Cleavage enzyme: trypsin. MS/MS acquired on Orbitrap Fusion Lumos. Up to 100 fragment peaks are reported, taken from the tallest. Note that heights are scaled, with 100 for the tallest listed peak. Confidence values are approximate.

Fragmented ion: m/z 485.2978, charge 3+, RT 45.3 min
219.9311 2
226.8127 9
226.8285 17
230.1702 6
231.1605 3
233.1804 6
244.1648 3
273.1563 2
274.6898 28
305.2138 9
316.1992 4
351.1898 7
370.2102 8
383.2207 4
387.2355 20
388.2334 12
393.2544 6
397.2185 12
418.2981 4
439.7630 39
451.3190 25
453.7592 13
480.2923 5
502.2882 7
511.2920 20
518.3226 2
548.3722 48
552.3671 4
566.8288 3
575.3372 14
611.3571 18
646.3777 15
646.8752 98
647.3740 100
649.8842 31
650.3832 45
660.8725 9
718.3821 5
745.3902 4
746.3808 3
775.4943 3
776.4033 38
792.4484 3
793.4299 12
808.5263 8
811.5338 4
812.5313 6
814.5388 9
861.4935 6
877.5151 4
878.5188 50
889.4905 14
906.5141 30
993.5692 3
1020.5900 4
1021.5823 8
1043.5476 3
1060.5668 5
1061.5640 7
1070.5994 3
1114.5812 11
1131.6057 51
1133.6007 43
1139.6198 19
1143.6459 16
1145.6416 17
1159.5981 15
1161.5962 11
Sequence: (tmtpro)-RMSGGLPK(tmtpro) 98%
Elemental formula: C51[13C]14H114N14[15N]4O16S
Monoisotopic mass: 1452.8732 Da
Explained intensity: 27%
Backbone bonds with an ion: 5 of 7
Neutral mass: 1452.872 Da
Peak assignments: {"b1 2+": 231.1605, "y2 2+": 274.6898, "whole tag": 305.2138, "b5 2+": 397.2185, "y1": 451.3190, "b6 2+": 453.7592, "b7 2+": 502.2882, "y2": 548.3722, "y5": 775.4943, "b5-NH3": 776.4033, "b5": 793.4299, "a6": 878.5188, "b6-NH3": 889.4905, "b6": 906.5141, "y7": 993.5692}